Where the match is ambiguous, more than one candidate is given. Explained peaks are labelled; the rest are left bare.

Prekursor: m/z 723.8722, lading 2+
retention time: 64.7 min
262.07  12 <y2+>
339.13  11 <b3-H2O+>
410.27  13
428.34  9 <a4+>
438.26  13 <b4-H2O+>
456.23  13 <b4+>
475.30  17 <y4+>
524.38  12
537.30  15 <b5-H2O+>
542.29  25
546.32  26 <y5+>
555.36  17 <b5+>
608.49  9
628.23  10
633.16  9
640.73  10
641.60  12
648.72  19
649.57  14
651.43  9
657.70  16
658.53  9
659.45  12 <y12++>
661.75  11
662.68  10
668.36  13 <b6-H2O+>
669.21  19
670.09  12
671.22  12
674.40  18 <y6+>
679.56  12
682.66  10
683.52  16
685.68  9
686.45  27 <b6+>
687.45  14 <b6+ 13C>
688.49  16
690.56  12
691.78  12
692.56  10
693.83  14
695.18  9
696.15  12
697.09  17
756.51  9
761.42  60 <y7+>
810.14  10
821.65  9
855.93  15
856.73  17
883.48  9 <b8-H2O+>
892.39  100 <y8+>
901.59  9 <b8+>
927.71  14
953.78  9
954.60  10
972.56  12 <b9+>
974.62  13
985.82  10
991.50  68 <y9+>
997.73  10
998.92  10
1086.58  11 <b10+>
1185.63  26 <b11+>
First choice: EINVVMSQANVSR (confident, 99%)
Chemical formula: C59H103N19O21S | Precursor mass error: +0.1 ppm | Share of listed intensity explained: 50% | Cleavages seen: 9 of 12 | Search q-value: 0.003 | Neutral mass: 1445.730 Da

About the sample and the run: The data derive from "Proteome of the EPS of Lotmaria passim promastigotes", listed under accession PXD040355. Conditions of this sample: organism: Lotmaria passim; material: extracellular polymeric substances with extracellular vesicles from promastigotes; time: late-log phase; extract: 100,000 x g ultracentrifugation pellet, in-gel trypsin digest. Peptides were produced with trypsin as the protease. These are CID spectra acquired on LTQ Orbitrap Velos. Fragment tolerance: 0.5 m/z.